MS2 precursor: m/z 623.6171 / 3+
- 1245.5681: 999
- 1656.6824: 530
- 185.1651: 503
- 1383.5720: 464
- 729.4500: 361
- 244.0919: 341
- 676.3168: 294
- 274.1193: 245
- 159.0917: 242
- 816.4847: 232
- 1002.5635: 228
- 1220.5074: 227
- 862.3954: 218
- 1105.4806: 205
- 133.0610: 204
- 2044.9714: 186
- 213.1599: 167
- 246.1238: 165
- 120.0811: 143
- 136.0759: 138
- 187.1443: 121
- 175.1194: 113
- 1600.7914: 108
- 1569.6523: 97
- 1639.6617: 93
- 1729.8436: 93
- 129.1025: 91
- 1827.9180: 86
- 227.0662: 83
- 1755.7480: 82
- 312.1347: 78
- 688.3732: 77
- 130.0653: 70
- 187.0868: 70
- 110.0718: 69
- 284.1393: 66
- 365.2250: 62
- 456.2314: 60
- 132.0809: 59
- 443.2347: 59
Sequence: IVSWYDNEWGYSH[Carbamidomethyl]R (confidence 0.75) or anything else (confidence 0.25)
Precursor neutral mass: 1867.829 Da
Identified fragments: 110.0718 (Imm-H), 136.0759 (Imm-Y), 159.0917 (Imm-W), 175.1194 (y1), 185.1651 (a2), 213.1599 (b2), 244.0919 (int(NE)), 246.1238 (int(SW-CO)), 274.1193 (int(SW)), 456.2314 (y3), 676.3168 (y5), 862.3954 (y6), 1105.4806 (y8), 1220.5074 (y9), 1383.5720 (y10), 1569.6523 (y11), 1639.6617 (y12-NH3), 1656.6824 (y12), 1755.7480 (y13)

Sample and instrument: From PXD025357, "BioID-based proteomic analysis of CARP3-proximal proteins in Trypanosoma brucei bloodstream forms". The biological source of the sample is Trypanosoma brucei. The digestion used trypsin. Measurements were performed with Q Exactive as the instrument. Fragments with a clear isotope pattern were recalculated as singly charged ions.